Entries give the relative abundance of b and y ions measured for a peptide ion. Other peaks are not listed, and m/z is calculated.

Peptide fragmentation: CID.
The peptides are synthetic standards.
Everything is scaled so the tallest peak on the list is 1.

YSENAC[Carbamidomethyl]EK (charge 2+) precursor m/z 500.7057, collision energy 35
147.113: 0.020 (y1)
251.103: 0.320 (b2)
276.155: 0.050 (y2)
375.658: 0.020 (y6++)
380.145: 0.030 (b3)
419.174: 0.050 (y7++)
436.186: 0.180 (y3)
494.188: 0.110 (b4)
507.223: 0.110 (y4)
565.225: 0.050 (b5)
621.266: 0.400 (y5)
725.256: 0.020 (b6)
750.309: 1.000 (y6)
837.341: 0.430 (y7)
854.299: 0.040 (b7)

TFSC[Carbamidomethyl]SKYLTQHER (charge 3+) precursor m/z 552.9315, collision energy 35
175.119: 0.010 (y1)
221.114: 0.170 (y3++)
249.123: 0.080 (b2)
304.162: 0.010 (y2)
336.155: 0.020 (b3)
437.692: 0.020 (b7++)
441.220: 0.070 (y3)
496.186: 0.020 (b4)
537.788: 0.030 (y8++)
544.758: 0.080 (b9++)
569.279: 0.050 (y4)
581.304: 0.040 (y9++)
583.218: 0.010 (b5)
661.320: 0.130 (y10++)
670.327: 0.060 (y5)
677.316: 0.020 (b11++)
704.836: 1.000 (y11++)
711.313: 0.020 (b6)
741.838: 0.020 (b12++)
778.370: 0.050 (y12++)
783.411: 0.020 (y6)
946.474: 0.020 (y7)
987.460: 0.010 (b8)

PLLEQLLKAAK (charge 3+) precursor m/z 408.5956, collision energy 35
147.113: 0.020 (y1)
211.144: 0.090 (b2)
218.150: 0.010 (y2)
265.687: 0.010 (y5++)
289.187: 0.050 (y3)
322.229: 0.010 (y6++)
324.228: 0.030 (b3)
386.258: 0.060 (y7++)
417.282: 0.040 (y4)
450.779: 0.070 (y8++)
453.271: 0.030 (b4)
503.818: 0.030 (b9++)
507.321: 1.000 (y9++)
530.366: 0.080 (y5)
539.337: 0.020 (b10++)
563.863: 0.260 (y10++)
581.329: 0.060 (b5)
643.450: 0.040 (y6)
694.413: 0.040 (b6)
771.509: 0.030 (y7)
807.497: 0.020 (b7)

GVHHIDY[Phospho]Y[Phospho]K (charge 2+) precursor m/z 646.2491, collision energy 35
216.111: 0.010 (b4++)
294.156: 0.160 (b3)
390.142: 0.060 (y2)
431.215: 0.140 (b4)
451.681: 0.010 (b7++)
499.675: 0.140 (y6++)
544.299: 0.220 (b5)
568.204: 1.000 (y7++)
573.196: 0.060 (b8++)
617.738: 0.040 (y8++)
633.172: 0.310 (y3)
659.326: 0.190 (b6)
748.199: 0.330 (y4)
861.283: 0.360 (y5)
902.356: 0.080 (b7)
998.342: 0.500 (y6)
1135.401: 0.010 (y7)
1145.385: 0.120 (b8)

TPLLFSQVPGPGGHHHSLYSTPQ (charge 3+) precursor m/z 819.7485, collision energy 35
312.192: 0.130 (b3)
345.177: 0.250 (y3)
425.276: 0.180 (b4)
432.209: 0.110 (y4)
535.257: 0.010 (y9++)
572.344: 0.110 (b5)
595.272: 0.020 (y5)
603.786: 0.010 (y10++)
632.297: 0.050 (y11++)
659.376: 0.050 (b6)
660.808: 0.040 (y12++)
694.870: 0.050 (b14++)
708.356: 0.050 (y6)
709.334: 0.080 (y13++)
737.845: 0.130 (y14++)
763.399: 0.100 (b15++)
786.371: 1.000 (y15++)
787.435: 0.490 (b7)
795.388: 0.080 (y7)
831.929: 0.060 (b16++)
835.905: 0.180 (y16++)
875.445: 0.050 (b17++)
886.503: 0.240 (b8)
899.935: 0.060 (y17++)
932.447: 0.190 (y8)
943.451: 0.260 (y18++)
983.556: 0.020 (b9)
1013.518: 0.550 (b19++)
1016.985: 0.470 (y19++)
1040.578: 0.060 (b10)
1057.034: 0.720 (b20++)
1069.506: 0.030 (y9)
1073.527: 0.330 (y20++)
1107.558: 0.020 (b21++)
1130.069: 0.220 (y21++)
1156.085: 0.020 (b22++)
1178.595: 0.020 (y22++)
1263.587: 0.010 (y11)
1388.732: 0.010 (b14)
1571.735: 0.030 (y15)